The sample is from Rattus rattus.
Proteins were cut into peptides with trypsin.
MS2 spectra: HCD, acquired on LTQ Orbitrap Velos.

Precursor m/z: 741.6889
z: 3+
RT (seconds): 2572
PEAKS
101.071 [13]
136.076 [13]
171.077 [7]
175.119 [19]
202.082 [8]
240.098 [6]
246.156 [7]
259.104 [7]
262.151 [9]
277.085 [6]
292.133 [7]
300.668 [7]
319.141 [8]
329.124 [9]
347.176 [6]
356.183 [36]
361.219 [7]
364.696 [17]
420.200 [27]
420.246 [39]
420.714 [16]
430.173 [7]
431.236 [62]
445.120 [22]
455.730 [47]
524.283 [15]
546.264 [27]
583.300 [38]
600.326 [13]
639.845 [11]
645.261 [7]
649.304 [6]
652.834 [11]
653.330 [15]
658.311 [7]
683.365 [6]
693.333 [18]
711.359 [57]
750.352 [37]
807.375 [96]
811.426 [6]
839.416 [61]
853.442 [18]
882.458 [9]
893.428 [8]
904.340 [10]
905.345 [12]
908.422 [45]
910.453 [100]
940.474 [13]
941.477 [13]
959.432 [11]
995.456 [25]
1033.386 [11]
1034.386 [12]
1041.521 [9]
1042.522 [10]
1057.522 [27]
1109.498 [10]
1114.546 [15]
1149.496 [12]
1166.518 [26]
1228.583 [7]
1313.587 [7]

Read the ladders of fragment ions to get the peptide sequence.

The precursor's neutral mass is 2222.045 Da, given m/z 741.6889 and charge 3+.

Reading from the C-terminal end, the y series starts at water plus a proton (19.018):
y1 175.119: +156.101 = R
y2 246.156: +71.037 = A
y4 431.236: +185.080 = a gap that fits A + N, or G + Q (order open)
y5 546.264: +115.028 = D
y6 693.333: +147.069 = F
y7 750.352: +57.019 = G
y8 807.375: +57.023 = G
y9 908.422: +101.047 = T
y10 995.456: +87.034 = S
y11 1109.498: +114.042 = N
y12 1166.518: +57.020 = G
y13 1313.587: +147.069 = F
Step from the last y ion to MH+: 909.47 = an unresolved gap

b ladder (N-terminus first), start = proton (1.007):
b2 583.300: +582.293 = a gap that fits D + Y, or M + M(+15.99), after taking off the terminal +304.21 (order open)
b3 711.359: +128.059 = Q
b4 839.416: +128.057 = Q
b5 910.453: +71.037 = A
b6 1057.522: +147.069 = F
b7 1114.546: +57.024 = G
b8 1228.583: +114.037 = N

Combined: <gap 582.293>QQAFGNSTGGFD<gap 185.080>AR. These steps give only the mass of each gap.

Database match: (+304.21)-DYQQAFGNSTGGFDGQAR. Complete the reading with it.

582.293: (+304.21)-DY, 582.296 by calculation
185.080: GQ, 185.080 by calculation
The whole peptide comes to 2222.030 Da, against 2222.045 measured.

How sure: good, 90%
Assigned peaks: 101.071 immonium Q, 136.076 immonium Y, 175.119 y1, 202.082 internal NS, 246.156 y2, 259.104 internal GNS, 292.133 internal YQ, 319.141 internal FGN, 347.176 internal QAF, 431.236 y4, 546.264 y5, 583.300 b2, 683.365 a3, 693.333 y6, 711.359 b3, 750.352 y7, 807.375 y8, 811.426 a4, 839.416 b4, 882.458 a5, 893.428 b5-NH3, 908.422 y9, 910.453 b5, 995.456 y10, 1057.522 b6, 1109.498 y11, 1114.546 b7, 1149.496 y12-NH3, 1166.518 y12, 1228.583 b8, 1313.587 y13